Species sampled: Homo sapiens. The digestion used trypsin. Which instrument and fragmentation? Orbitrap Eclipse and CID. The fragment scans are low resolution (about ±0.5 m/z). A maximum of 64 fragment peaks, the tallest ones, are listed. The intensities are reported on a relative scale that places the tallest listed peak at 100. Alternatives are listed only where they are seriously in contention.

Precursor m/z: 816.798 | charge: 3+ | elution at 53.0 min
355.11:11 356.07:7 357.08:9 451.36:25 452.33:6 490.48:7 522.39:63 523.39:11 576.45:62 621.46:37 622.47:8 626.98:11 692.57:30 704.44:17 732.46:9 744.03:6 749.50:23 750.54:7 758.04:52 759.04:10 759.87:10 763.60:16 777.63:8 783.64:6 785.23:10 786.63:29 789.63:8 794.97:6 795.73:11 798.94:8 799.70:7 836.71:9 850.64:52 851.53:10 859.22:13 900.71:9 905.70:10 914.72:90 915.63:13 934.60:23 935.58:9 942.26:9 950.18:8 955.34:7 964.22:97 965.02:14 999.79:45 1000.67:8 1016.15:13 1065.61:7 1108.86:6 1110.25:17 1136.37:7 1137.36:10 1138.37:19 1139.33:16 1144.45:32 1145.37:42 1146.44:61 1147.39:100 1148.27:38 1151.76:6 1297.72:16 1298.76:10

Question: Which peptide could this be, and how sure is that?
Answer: (tmtpro)-LK(tmtpro)EGDTMMGQQVAK(tmtpro)
Estimated probability: 99%

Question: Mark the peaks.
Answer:
mz,ion
964.22,b12^2
914.72,b11^2
522.39,y2
576.45,b5^2
758.04,b8^2
850.64,b2 or b10^2
999.79,b13^2
621.46,y3
692.57,b7^2
786.63,b9^2
451.36,y1
934.60,y6
749.50,y4
1297.72,y9
1016.15,y13^2
626.98,b6^2
523.39,y2 iso1
1298.76,y9 iso1
905.70,b11-H2O^2
732.46,y4-NH3
935.58,y6 iso1
622.47,y3 iso1
777.63,b9-H2O^2
750.54,y4 iso1
490.48,b3^2
1065.61,y7
452.33,y1 iso1
1151.76,b5

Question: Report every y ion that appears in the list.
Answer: y1, y2, y3, y4, y6, y7, y9 and y13.

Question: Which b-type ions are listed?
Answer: b3, b5, b6, b7, b8, b9, b11, b12 and b13.

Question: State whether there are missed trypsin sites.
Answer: 1 skipped, after K2.